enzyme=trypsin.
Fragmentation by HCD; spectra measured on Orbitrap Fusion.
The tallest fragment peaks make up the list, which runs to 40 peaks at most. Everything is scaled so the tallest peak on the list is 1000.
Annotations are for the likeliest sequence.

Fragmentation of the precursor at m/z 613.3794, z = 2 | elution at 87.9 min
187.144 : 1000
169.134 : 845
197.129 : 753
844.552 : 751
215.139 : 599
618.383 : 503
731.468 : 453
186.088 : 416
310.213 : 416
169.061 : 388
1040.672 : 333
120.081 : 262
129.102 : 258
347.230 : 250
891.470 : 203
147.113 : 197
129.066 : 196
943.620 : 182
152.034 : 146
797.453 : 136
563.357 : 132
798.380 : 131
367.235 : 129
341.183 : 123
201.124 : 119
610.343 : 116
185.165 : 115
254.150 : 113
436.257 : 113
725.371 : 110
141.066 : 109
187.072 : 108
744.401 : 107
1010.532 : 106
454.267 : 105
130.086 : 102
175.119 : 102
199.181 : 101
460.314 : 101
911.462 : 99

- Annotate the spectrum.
  147.113 is y1, 347.230 is y3, 460.314 is y4, 618.383 is y6, 731.468 is y7, 844.552 is y8, 943.620 is y9, 1040.672 is y10, 186.088 is b2, 129.102 is y1-H2O, 130.086 is y1-NH3, 169.061 is b2-NH3, 310.213 is int(PVL)

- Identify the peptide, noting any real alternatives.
  GQPVLIGTISIK - 99%

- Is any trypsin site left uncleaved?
  None.

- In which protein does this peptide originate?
  Protein translocase subunit SecA (secA, D5RFL2), residues 454 to 465.

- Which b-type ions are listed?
  b2.